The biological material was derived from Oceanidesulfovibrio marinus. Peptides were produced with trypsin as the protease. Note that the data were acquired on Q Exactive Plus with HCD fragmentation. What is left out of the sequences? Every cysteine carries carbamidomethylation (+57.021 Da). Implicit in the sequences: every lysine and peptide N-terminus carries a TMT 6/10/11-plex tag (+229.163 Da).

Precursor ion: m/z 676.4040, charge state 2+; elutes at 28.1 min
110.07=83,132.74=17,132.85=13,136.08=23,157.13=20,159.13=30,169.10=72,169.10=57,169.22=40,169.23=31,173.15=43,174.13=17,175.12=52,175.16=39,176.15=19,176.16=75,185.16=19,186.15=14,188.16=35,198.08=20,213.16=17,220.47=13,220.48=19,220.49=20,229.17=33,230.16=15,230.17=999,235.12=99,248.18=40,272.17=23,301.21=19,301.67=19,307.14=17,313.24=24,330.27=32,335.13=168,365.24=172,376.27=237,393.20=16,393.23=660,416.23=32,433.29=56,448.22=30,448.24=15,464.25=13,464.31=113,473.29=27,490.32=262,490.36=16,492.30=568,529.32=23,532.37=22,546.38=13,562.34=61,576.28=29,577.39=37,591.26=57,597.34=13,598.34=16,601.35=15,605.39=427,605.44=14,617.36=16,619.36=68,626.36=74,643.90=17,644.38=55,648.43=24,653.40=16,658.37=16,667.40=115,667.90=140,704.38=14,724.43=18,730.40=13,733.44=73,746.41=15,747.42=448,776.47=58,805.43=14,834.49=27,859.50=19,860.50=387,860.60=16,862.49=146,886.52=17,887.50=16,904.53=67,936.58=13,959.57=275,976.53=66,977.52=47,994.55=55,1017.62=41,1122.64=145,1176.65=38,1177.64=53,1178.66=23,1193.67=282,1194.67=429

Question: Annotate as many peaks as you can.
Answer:
cleaved tag: 230.17
b1: 393.23
b2: 492.30
y5: 747.42
b3: 605.39
y6: 860.50
y7: 959.57
y2: 490.32
y1: 376.27
a1: 365.24
b6: 862.49
parent-H2O^2 isotope: 667.90
parent-H2O^2: 667.40
a2: 464.31
b5: 733.44
y3: 619.36
b7: 976.53
a3: 577.39
a6: 834.49
y2-NH3: 473.29
imm Y: 136.08
int(VL-CO): 185.16
int(VL): 213.16
y4-H2O: 658.37
y3-H2O: 601.35
y5-NH3: 730.40

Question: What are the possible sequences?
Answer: YVLAGENK [near certain, 99%]

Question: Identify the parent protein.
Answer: Enolase (eno, A0A6P1ZJP1), residues 254 to 261.

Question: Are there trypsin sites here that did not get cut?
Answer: Zero missed sites.

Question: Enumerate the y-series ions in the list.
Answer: y1, y2, y3, y5, y6 and y7.

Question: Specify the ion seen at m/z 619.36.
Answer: That peak, m/z 619.36, is y3: the last 3 residues (ENK), charge 1+.